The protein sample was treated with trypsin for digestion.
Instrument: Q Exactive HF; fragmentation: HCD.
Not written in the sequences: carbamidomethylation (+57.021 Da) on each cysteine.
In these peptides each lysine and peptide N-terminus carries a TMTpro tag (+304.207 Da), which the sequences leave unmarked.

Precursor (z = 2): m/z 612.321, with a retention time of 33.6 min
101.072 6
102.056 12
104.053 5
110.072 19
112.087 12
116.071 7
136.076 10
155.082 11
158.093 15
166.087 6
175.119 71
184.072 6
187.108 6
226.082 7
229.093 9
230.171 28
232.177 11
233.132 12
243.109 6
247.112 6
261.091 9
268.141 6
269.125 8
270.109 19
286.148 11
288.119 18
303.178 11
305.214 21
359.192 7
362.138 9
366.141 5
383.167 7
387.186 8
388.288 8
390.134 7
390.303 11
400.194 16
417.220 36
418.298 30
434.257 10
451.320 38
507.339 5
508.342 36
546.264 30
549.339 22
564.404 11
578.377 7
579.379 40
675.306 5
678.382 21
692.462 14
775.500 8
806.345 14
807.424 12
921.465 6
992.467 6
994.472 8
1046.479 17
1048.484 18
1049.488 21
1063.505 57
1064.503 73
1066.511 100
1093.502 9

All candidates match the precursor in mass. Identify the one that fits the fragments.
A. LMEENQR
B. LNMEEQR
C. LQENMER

A, sequence LMEENQR. Counting the matched b and y ions gives 11 for A, 5 for B and 3 for C.

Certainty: 99%
Identified fragments:
175.119 y1
303.178 y2
417.220 y3
546.264 y4
675.306 y5
806.345 y6
418.298 b1
549.339 b2
678.382 b3
807.424 b4
921.465 b5
158.093 y1-NH3
286.148 y2-NH3
400.194 y3-NH3
390.303 a1
390.134 int MEE
101.072 imm(Q)
102.056 imm(E)
104.053 imm(M)
112.087 imm(R-NH3)
305.214 whole tag